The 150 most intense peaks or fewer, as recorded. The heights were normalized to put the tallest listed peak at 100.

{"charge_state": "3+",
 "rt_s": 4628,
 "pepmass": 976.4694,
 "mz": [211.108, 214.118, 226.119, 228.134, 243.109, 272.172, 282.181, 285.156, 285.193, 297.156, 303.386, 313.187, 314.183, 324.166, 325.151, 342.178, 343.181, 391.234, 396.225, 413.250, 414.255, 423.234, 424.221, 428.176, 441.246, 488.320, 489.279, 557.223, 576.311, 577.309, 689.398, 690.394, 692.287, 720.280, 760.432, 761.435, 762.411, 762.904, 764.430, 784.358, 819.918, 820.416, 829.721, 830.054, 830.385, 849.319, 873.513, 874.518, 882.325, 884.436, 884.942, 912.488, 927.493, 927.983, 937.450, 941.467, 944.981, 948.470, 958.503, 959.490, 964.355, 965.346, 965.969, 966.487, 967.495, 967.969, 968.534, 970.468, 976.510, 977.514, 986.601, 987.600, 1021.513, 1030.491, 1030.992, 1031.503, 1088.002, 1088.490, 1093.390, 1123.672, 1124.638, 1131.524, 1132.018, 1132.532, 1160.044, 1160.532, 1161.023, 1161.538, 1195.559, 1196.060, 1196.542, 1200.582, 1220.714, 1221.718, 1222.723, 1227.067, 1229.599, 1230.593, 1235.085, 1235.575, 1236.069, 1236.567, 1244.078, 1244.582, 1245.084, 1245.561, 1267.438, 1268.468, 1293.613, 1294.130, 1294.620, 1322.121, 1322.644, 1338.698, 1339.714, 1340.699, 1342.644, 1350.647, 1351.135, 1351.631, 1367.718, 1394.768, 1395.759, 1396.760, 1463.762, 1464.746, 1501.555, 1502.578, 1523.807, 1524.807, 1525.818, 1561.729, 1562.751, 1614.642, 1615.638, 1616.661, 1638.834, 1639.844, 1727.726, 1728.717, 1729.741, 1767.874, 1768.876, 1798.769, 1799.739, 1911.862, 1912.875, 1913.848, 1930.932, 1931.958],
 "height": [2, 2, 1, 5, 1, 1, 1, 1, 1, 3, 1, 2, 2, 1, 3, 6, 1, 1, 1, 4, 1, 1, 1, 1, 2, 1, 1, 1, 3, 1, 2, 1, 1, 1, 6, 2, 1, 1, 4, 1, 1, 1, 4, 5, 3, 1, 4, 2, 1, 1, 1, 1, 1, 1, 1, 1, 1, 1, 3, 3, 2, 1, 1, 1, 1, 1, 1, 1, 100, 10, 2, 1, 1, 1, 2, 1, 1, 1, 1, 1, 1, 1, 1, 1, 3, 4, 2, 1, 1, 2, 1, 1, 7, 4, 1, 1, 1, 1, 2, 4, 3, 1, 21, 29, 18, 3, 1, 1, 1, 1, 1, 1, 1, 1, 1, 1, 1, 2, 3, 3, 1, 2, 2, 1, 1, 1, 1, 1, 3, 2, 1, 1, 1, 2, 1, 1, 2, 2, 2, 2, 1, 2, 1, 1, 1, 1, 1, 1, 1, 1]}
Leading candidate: VQGGVPAGSDEYEDEC[Propionamide]PHLIALSSLNR, probability 99%
Molecular formula: C124H195N35O45S | Calculated mass: 2926.3767 Da | Share of listed intensity explained: 45% | Backbone bonds with an ion: 21 of 26 | Source protein: Serine/threonine-protein kinase RIO2 (RIOK2, Q9BVS4) | Species: Homo sapiens | Observed mass: 2926.386 Da | Order taken from the database: V1-Q2, P17-H18, S24-R27
Explained peaks: 489.279 y4, 576.311 y5, 689.398 y6, 760.432 y7, 873.513 y8, 986.601 y9, 1220.714 y11, 1394.768 y12, 1523.807 y13, 762.411 y13++, 1638.834 y14, 819.918 y14++, 1767.874 y15, 884.436 y15++, 1930.932 y16, 965.969 y16++, 1030.491 y17++, 1088.002 y18++, 1131.524 y19++, 1160.044 y20++, 1195.559 y21++, 1244.078 y22++, 1293.613 y23++, 1322.121 y24++, 228.134 b2, 285.156 b3, 342.178 b4, 441.246 b5, 1235.575 y22-NH3++, 211.108 b2-NH3, 324.166 b4-H2O, 325.151 b4-NH3, 423.234 b5-H2O, 424.221 b5-NH3, 314.183 a4, 413.250 a5, 970.468 p-H2O+++, 214.118 internal GGV, 226.119 internal PAG, 243.109 internal QGG, 428.176 internal PAGSD, 557.223 internal PAGSDE, 343.181 b4 isotope, 414.255 a5 isotope, 577.309 y5 isotope, 761.435 y7 isotope, 820.416 y14++ isotope, 874.518 y8 isotope, 884.942 y15++ isotope, 987.600 y9 isotope, 1030.992 y17++ isotope, 1031.503 y17++ 2nd isotope, 1132.018 y19++ isotope, 1196.060 y21++ isotope, 1221.718 y11 isotope, 1222.723 y11 2nd isotope, 1236.069 y22-NH3++ isotope, 1236.567 y22-NH3++ 2nd isotope, 1244.582 y22++ isotope, 1245.084 y22++ 2nd isotope, 1524.807 y13 isotope, 1525.818 y13 2nd isotope, 1639.844 y14 isotope, 1768.876 y15 isotope

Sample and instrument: This one is from Homo sapiens. Conditions of this sample: material: anti-Flag immunoprecipitate from whole-cell lysate; extract: Flag affinity pull-down, SDS-PAGE gel bands. Digestion enzyme: trypsin. The peptide ions were fragmented by HCD; the mass spectrometer was Q Exactive HF.